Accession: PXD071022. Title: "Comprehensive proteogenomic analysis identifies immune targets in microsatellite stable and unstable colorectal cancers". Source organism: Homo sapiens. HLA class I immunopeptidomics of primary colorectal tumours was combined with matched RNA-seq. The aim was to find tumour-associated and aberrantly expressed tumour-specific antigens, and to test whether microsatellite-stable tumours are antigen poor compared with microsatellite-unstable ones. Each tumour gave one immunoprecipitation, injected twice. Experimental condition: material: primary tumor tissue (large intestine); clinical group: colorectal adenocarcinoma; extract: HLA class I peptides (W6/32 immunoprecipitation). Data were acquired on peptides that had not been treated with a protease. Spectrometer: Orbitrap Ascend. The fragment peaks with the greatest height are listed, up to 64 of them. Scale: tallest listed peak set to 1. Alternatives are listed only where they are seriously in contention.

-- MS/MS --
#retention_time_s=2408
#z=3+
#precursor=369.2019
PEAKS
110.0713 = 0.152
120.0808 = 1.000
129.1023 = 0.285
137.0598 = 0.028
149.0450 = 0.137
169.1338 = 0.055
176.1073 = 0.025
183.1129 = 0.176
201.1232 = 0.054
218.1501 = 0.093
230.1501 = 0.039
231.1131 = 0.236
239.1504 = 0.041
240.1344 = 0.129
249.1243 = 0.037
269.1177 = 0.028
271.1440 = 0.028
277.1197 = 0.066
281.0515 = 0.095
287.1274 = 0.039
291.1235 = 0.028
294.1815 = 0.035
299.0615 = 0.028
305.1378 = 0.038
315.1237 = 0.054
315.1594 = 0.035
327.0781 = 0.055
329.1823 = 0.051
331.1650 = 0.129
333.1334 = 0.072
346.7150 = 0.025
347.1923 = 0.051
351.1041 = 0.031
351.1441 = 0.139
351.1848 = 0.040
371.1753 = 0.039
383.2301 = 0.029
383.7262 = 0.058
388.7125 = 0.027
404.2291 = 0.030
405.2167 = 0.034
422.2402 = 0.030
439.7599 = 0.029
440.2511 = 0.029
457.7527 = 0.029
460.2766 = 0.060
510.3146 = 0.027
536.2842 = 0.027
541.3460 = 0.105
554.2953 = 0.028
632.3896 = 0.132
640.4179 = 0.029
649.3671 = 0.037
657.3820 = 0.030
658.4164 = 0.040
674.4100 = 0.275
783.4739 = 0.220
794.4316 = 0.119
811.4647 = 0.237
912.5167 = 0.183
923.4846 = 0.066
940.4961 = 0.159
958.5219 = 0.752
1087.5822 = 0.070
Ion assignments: 351.1848 [y5^2]; 958.5219 [y7 +TR]; 249.1243 [b2 +FT]; 405.2167 [b3 +R]; 674.4100 [b5 +LR]; 811.4647 [b6 +H]; 940.4961 [b7 +E]; 277.1197 [y2-H2O]; 231.1131 [b2-H2O]; 657.3820 [b5-NH3]; 794.4316 [b6-NH3]; 923.4846 [b7-NH3]; 783.4739 [a6]; 912.5167 [a7]; 110.0713 [imm. H]; 120.0808 [imm. F]
Best hit: FTRLRHEF (very high, 98%)
PTMs: none
Chemical formula: C51H76N16O12
Precursor error: +0.9 ppm
Explained intensity: 56%
Backbone bonds with an ion: 6 of 7
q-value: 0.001
Measured neutral mass: 1104.584 Da
Residues the ladder does not order: L4-R5